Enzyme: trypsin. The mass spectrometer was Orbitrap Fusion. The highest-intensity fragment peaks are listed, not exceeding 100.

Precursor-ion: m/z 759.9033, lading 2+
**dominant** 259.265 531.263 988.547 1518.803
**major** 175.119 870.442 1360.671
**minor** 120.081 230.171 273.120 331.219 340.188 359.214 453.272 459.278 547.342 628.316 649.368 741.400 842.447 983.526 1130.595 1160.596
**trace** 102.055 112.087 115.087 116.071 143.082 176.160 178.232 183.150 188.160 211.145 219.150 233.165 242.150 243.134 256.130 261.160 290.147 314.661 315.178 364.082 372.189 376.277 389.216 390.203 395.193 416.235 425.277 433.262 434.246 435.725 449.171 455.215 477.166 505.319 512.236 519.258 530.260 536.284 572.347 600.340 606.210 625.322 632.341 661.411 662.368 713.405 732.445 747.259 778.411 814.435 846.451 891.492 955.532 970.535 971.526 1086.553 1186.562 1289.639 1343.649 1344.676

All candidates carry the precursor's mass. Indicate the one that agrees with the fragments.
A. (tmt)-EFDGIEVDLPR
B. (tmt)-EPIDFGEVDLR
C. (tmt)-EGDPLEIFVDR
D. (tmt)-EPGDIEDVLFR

Best fit: C

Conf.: confident
Assignments: 988.547: y8 | 531.263: b3 | 1518.803: prec | 870.442: b6 | 175.119: y1 | 230.171: intact tag | 741.400: b5 | 983.526: b7 | 649.368: y5 | 340.188: int. PLE | 1160.596: y10 | 628.316: b4 | 359.214: b1 | 331.219: a1 | 120.081: Imm-F | 842.447: a6 | 453.272: int. PLEI | 273.120: y2-NH3 | 1130.595: b8 | 416.235: b2 | 536.284: y4 | 713.405: a5 | 600.340: int. PLEIF | 211.145: int. PL | 183.150: int. PL-CO | 971.526: y8-NH3 | 778.411: y6 | 290.147: y2 | 243.134: int. LE | 102.055: Imm-E | 261.160: int. IF | 970.535: y8-H2O | 372.189: y3-NH3 | 519.258: y4-NH3 | 389.216: y3 | 955.532: a7 | 891.492: y7 | 112.087: Imm-R-NH3 | 632.341: y5-NH3 | 233.165: int. IF-CO | 390.203: int. EIF | 1086.553: y9-NH3 | 455.215: int. DPLE